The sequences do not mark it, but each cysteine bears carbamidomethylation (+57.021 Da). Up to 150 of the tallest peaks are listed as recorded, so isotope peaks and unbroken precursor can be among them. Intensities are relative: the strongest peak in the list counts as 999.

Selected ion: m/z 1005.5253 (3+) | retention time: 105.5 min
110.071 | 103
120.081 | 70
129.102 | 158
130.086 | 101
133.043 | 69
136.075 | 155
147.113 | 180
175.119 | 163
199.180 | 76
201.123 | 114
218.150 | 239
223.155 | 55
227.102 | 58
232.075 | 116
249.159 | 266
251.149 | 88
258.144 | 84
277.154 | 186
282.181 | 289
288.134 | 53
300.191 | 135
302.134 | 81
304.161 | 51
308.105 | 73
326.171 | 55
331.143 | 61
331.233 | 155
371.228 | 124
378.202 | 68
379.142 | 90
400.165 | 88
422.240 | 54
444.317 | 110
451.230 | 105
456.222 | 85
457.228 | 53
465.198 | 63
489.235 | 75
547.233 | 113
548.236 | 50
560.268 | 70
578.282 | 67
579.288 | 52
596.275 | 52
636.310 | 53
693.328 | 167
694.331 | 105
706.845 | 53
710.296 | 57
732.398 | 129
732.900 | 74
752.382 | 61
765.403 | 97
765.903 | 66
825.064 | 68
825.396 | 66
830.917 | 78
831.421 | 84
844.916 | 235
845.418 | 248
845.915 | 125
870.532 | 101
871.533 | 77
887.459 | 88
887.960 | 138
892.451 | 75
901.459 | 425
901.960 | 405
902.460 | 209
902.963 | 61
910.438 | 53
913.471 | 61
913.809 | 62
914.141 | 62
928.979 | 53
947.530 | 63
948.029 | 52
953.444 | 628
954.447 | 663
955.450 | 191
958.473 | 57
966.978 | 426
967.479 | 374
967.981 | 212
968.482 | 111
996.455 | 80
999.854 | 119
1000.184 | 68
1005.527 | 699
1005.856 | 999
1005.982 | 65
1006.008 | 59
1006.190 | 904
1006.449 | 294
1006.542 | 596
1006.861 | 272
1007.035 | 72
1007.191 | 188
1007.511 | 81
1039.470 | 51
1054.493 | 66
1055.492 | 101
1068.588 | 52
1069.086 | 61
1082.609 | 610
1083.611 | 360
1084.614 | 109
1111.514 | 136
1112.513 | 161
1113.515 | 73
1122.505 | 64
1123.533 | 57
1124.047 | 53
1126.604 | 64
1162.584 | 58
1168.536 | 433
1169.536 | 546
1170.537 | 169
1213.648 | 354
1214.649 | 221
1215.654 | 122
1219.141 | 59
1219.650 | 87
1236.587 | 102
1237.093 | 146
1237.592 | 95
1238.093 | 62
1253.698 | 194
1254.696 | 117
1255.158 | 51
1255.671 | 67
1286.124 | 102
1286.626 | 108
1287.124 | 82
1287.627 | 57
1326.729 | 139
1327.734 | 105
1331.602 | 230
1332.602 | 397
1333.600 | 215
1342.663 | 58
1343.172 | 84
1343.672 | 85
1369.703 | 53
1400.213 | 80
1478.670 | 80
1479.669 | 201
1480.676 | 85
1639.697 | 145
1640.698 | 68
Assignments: 110.071 = immonium H, 129.102 = y1-H2O+, 130.086 = y1-NH3+, 136.075 = immonium Y, 147.113 = y1+, 201.123 = y2-NH3+, 218.150 = y2+, 249.159 = a2+, 277.154 = b2+, 302.134 = TEA internal, 326.171 = PEV internal, 331.233 = y3+, 378.202 = b3+, 444.317 = y4+, 465.198 = YTEA internal, 489.235 = b4-H2O+, 560.268 = b5-H2O+, 578.282 = b5+, 579.288 = b5+ isotope, 732.398 = y13++, 732.900 = y13++ isotope, 844.916 = b14++, 845.418 = b14++ isotope, 845.915 = b14++ 2nd isotope, 870.532 = y8+, 871.533 = y8+ isotope, 892.451 = b15-H2O++, 901.459 = b15++, 901.960 = b15++ isotope, 902.460 = b15++ 2nd isotope, 902.963 = b15++ 3rd isotope, 913.471 = y24+++, 913.809 = y24+++ isotope, 914.141 = y24+++ 2nd isotope, 966.978 = b16++, 967.479 = b16++ isotope, 967.981 = b16++ 2nd isotope, 968.482 = b16++ 3rd isotope, 999.854 = precursor-NH3+++, 1000.184 = precursor-NH3+++ isotope, 1005.527 = precursor+++, 1005.856 = precursor+++ isotope, 1006.190 = precursor+++ 2nd isotope, 1068.588 = y19++, 1069.086 = y19++ isotope, 1082.609 = y10+, 1083.611 = y10+ isotope, 1084.614 = y10+ 2nd isotope, 1122.505 = b9+, 1123.533 = b19++, 1213.648 = y11+, 1214.649 = y11+ isotope, 1215.654 = y11+ 2nd isotope, 1219.141 = y21++, 1219.650 = y21++ isotope, 1236.587 = b21++, 1237.093 = b21++ isotope, 1237.592 = b21++ 2nd isotope, 1238.093 = b21++ 3rd isotope, 1286.124 = b22++, 1286.626 = b22++ isotope, 1287.124 = b22++ 2nd isotope, 1287.627 = b22++ 3rd isotope, 1326.729 = y12+, 1327.734 = y12+ isotope, 1342.663 = b23++, 1343.172 = b23++ isotope, 1343.672 = b23++ 2nd isotope, 1369.703 = y24++
Call: LYTEAWDKDKTTVHIMPDTPEVLLAK
Estimated probability: 99%
Close rivals: -
PTMs: none
Monoisotopic mass: 3013.5471 Da
Precursor error: +2.3 ppm
From protein: Nebulin (NEB, P20929)
Position in protein: 2722-2747
Neutral mass: 3013.554 Da
Stretches of unproven order: L1-Y2, E4-A5, W6-D7, K8-D9, K10-V13, P17-D18, P20-E21

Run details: The analysed material came from Homo sapiens. Sample conditions: method: strong cation exchange fractionation; extract: strong cation exchange peptide fraction; fraction: SCX fraction X. The peptides come from proteins digested with trypsin. The peptide ions were fragmented by HCD.